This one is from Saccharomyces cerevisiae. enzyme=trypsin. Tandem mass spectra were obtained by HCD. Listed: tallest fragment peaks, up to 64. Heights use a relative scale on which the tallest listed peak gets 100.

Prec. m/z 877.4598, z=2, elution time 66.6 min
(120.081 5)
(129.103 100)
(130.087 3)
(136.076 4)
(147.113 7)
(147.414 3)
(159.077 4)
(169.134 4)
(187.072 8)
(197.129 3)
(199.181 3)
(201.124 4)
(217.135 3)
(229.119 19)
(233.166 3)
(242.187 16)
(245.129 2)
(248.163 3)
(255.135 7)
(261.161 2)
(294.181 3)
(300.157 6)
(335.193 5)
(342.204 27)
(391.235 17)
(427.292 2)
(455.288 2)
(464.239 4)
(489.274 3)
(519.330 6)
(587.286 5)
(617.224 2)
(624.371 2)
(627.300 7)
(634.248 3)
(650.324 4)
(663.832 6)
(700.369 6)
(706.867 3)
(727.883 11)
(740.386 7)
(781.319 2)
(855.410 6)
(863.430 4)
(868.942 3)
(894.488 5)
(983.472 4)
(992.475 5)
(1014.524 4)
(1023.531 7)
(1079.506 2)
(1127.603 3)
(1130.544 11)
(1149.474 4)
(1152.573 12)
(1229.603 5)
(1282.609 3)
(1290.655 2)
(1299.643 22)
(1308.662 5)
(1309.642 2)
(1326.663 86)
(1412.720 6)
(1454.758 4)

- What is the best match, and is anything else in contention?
  IDLLFEENNFKPFK 90%

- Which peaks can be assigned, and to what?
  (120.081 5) [imm F]
(129.103 100) [y1-18]
(130.087 3) [y1-17]
(136.076 4) [unassigned]
(147.113 7) [y1]
(147.414 3) [unassigned]
(159.077 4) [unassigned]
(169.134 4) [unassigned]
(187.072 8) [unassigned]
(197.129 3) [unassigned]
(199.181 3) [unassigned]
(201.124 4) [a2]
(217.135 3) [unassigned]
(229.119 19) [b2]
(233.166 3) [unassigned]
(242.187 16) [unassigned]
(245.129 2) [unassigned]
(248.163 3) [unassigned]
(255.135 7) [unassigned]
(261.161 2) [unassigned]
(294.181 3) [y2]
(300.157 6) [unassigned]
(335.193 5) [unassigned]
(342.204 27) [b3]
(391.235 17) [y3]
(427.292 2) [a4]
(455.288 2) [b4]
(464.239 4) [unassigned]
(489.274 3) [internal DLLF]
(519.330 6) [y4]
(587.286 5) [unassigned]
(617.224 2) [unassigned]
(624.371 2) [unassigned]
(627.300 7) [unassigned]
(634.248 3) [unassigned]
(650.324 4) [y10^2+]
(663.832 6) [unassigned]
(700.369 6) [unassigned]
(706.867 3) [y11^2+]
(727.883 11) [unassigned]
(740.386 7) [unassigned]
(781.319 2) [unassigned]
(855.410 6) [unassigned]
(863.430 4) [unassigned]
(868.942 3) [unassigned]
(894.488 5) [y7]
(983.472 4) [unassigned]
(992.475 5) [unassigned]
(1014.524 4) [unassigned]
(1023.531 7) [y8]
(1079.506 2) [unassigned]
(1127.603 3) [unassigned]
(1130.544 11) [unassigned]
(1149.474 4) [unassigned]
(1152.573 12) [y9]
(1229.603 5) [unassigned]
(1282.609 3) [y10-17]
(1290.655 2) [unassigned]
(1299.643 22) [y10]
(1308.662 5) [unassigned]
(1309.642 2) [unassigned]
(1326.663 86) [unassigned]
(1412.720 6) [y11]
(1454.758 4) [unassigned]

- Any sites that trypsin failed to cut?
  Count: 0.

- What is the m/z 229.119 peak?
  The ion b2 gives the peak at m/z 229.119; it corresponds to the first 2 residues (ID), charge 1+.

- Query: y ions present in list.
  y1, y2, y3, y4, y7, y8, y9, y10 and y11.

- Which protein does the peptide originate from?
  Rotenone-insensitive NADH-ubiquinone oxidoreductase, mitochondrial (NDI1, P32340), residues 427 to 440.